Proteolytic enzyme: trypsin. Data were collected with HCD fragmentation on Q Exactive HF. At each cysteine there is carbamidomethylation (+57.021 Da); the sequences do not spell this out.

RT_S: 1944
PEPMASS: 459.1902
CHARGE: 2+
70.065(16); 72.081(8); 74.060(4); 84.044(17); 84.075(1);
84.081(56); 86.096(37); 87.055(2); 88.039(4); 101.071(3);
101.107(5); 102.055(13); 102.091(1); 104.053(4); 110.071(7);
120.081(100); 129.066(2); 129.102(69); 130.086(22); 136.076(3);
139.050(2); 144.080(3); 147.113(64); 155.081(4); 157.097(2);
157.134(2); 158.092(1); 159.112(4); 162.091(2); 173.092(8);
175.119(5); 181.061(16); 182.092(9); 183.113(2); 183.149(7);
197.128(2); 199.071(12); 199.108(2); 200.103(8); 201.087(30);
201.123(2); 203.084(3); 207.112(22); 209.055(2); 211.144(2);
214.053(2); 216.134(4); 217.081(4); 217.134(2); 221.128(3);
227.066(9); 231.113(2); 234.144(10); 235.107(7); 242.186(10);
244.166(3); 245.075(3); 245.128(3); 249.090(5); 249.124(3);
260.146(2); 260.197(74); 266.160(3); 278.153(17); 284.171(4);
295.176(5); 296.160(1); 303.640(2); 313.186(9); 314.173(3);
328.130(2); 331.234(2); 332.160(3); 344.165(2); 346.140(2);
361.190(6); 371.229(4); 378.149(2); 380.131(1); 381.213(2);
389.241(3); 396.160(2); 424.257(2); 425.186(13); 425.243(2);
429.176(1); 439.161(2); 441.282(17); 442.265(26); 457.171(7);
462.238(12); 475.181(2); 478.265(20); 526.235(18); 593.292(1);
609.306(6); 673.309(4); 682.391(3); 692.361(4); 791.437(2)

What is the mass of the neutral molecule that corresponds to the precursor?
Computed: 916.366 Da. Method: (m/z − 1.00728) × 2.

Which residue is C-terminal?
K, lysine.

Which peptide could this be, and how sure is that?
  EDFTM[Oxidation]MK (confident)

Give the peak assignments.
74.060 Imm-T | 84.044 Imm-E-H2O | 84.081 Imm-K-NH3 | 88.039 Imm-D | 101.107 Imm-K | 102.055 a1 | 104.053 Imm-M | 120.081 Imm-F | 129.102 y1-H2O | 130.086 y1-NH3 | 147.113 y1 | 217.081 a2 | 227.066 b2-H2O | 245.075 b2 | 278.153 y2 | 361.190 y3-CH4SO | 378.149 internal FTM[Oxidation]-H2O | 380.131 internal TM[Oxidation]M | 396.160 internal FTM[Oxidation] | 425.186 y3 | 462.238 y4-CH4SO | 475.181 b4-H2O | 526.235 y4 | 609.306 y5-CH4SO | 673.309 y5

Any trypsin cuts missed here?
None.

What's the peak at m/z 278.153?
What appears at m/z 278.153 is y2, namely the last 2 residues (MK), charge 1+.

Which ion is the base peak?
mz=120.081; ion=Imm-F; description=the immonium ion of phenylalanine